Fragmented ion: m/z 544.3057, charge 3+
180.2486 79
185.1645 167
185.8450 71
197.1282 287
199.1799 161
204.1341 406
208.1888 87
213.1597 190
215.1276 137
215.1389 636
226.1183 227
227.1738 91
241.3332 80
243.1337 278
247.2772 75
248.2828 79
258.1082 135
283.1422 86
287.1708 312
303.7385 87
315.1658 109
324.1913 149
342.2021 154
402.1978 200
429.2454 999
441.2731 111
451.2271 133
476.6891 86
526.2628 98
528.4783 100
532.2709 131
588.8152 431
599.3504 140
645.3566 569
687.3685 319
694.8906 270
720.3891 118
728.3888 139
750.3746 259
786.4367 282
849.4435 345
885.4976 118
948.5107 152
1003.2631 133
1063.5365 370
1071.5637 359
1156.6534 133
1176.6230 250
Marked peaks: 429.25 y4, 215.14 a2, 645.36 y12(2+), 588.82 y11(2+), 204.13 y2, 1063.54 y10, 1071.56 b10-H2O, 849.44 y8, 243.13 b2, 694.89 y13(2+), 750.37 y7, 1176.62 y11, 226.12 internal PQ, 213.16 internal LV, 185.16 internal LV-CO, 199.18 internal LL-CO, 342.20 b3, 948.51 y9, 324.19 b3-H2O, 599.35 y6, 215.13 y4(2+), 532.27 y10(2+), 441.27 internal VLLD, 315.17 y3-NH3, 227.17 internal LL, 283.14 internal PQG
Best match: ELVLLDVVEGIPQGK with a sodium ion in place of a proton (+21.982 Da) (unlocalised) (confidence 0.90)
Protein match: Malate dehydrogenase (mdh, P80039)
Organism: Chlorobaculum tepidum
Observed mass: 1629.895 Da

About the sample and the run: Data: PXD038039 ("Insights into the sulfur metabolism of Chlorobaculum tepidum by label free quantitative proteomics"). Source species: Chlorobaculum tepidum TLS. Experimental condition: material: whole cell lysate; time: 40 hours post incubation. Protease for the digest: trypsin. Fragmentation | HCD.